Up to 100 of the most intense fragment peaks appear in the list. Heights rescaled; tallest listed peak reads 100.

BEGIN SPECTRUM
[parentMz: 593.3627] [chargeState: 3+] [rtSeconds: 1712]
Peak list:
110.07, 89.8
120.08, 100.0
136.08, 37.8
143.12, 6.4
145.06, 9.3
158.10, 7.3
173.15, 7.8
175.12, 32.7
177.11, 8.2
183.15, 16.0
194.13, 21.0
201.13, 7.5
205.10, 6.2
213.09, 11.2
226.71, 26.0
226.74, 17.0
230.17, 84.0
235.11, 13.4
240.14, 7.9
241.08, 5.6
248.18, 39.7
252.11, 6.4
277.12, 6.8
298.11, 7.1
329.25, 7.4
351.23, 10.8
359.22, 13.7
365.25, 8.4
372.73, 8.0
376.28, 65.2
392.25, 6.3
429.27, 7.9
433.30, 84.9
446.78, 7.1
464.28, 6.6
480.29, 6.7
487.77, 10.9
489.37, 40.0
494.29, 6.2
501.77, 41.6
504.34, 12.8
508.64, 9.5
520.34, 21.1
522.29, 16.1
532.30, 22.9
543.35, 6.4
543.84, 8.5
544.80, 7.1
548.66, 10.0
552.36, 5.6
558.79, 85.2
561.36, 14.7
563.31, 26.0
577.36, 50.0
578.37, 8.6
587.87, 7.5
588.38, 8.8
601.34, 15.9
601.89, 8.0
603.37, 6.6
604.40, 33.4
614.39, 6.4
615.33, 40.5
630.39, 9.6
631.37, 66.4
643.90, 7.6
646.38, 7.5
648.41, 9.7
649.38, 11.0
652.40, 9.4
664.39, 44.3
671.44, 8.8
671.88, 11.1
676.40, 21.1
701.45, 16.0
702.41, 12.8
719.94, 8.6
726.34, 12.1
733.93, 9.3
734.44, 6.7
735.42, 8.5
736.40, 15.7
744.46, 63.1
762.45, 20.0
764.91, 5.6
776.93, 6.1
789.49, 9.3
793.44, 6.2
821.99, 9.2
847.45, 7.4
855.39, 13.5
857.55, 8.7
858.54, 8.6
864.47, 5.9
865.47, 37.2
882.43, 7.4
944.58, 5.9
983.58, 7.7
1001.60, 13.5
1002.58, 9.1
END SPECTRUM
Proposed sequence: [+229.1629]-SNTVLLSGLSGSGK[+229.1629]
Certainty: 99%
Not ruled out: nothing close
Mods: a TMT 6/10/11-plex tag on the N-terminus and a TMT 6/10/11-plex tag on K14
Explained intensity: 29%
Backbone bonds with an ion: 11 of 13
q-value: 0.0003
Measured neutral mass: 1777.066 Da
Stretches of unproven order: S1-T3
Labelled peaks:
m/z 376.28: y1
m/z 433.30: y2
m/z 520.34: y3
m/z 577.36: y4
m/z 664.39: y5
m/z 532.30: b3
m/z 631.37: b4
m/z 744.46: b5
m/z 857.55: b6
m/z 944.58: b7
m/z 1001.60: b8
m/z 646.38: y5-H2O
m/z 983.58: b8-H2O
m/z 603.37: a4
m/z 230.17: whole tag

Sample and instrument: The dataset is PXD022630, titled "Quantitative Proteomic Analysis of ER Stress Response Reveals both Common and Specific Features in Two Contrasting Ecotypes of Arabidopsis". The specimen is from Arabidopsis thaliana. Experimental condition: material: whole seedlings. The enzyme used for digestion was trypsin. The instrument was Q Exactive, and the fragmentation method was HCD.